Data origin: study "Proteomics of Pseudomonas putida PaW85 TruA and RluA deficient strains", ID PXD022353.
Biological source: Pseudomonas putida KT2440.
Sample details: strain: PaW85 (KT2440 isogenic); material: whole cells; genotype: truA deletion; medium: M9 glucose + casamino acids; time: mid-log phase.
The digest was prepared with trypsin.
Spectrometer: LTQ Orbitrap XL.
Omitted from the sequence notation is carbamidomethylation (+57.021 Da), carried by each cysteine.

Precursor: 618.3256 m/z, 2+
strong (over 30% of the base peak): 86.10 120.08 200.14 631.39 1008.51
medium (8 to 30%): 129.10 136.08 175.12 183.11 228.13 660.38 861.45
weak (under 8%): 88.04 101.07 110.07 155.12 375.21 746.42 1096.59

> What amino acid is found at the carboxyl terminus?
It is arginine (R).

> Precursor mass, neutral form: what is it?
Result 1234.637 Da; calc: (m/z − 1.00728) × 2.

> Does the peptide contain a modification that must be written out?
The answer is no.

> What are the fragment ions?
86.10 Imm-L/I; 88.04 Imm-D; 120.08 Imm-F; 175.12 y(1)+; 200.14 a(2)+; 228.13 b(2)+; 375.21 b(3)+; 631.39 y(5)+; 746.42 y(6)+; 861.45 y(7)+; 1008.51 y(8)+

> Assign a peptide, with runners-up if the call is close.
NLFDDPLFVR
Reliability: 99%

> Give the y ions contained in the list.
y1, y5, y6, y7 and y8.

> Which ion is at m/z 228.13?
m/z 228.13 is labelled b(2)+, which refers to the first 2 residues (NL), charge 1+.